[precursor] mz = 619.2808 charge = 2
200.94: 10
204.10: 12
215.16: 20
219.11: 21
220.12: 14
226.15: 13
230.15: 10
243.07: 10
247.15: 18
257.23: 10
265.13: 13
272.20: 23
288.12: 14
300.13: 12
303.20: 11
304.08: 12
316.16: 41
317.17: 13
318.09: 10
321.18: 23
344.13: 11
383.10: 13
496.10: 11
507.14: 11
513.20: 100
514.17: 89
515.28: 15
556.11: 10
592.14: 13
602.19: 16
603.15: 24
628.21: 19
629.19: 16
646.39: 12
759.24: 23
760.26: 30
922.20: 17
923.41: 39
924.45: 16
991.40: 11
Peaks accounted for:
y_2	288.12
y_4	513.20
y_5	628.21
y_6	759.24
b_3	316.16
b_5-H2O	592.14
y_7 or a_8	922.20
Match: DAEYMDPQLR
Posterior probability: 98%
Alternative assignments: n/a
Molecular formula: C52H80N14O19S; Calculated monoisotopic mass: 1236.5445 Da; Precursor mass error: +2.1 ppm; Intensity explained: 28%; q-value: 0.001; Source protein: Polyketide synthase PksN (pksN, O31782); Taxon: Bacillus subtilis; Measured neutral mass: 1236.547 Da

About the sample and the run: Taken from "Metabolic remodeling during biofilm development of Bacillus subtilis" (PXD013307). The sample analysed here came from Bacillus subtilis subsp. subtilis NCIB 3610 = ATCC 6051 = DSM 10. Experimental condition: strain: NCIB 3610; material: pellicle biofilm cells; time: 28 h. Peptides were generated by digestion with trypsin. Fragmentation was carried out by HCD. Fragment masses are of low resolution, good to about 0.5 m/z.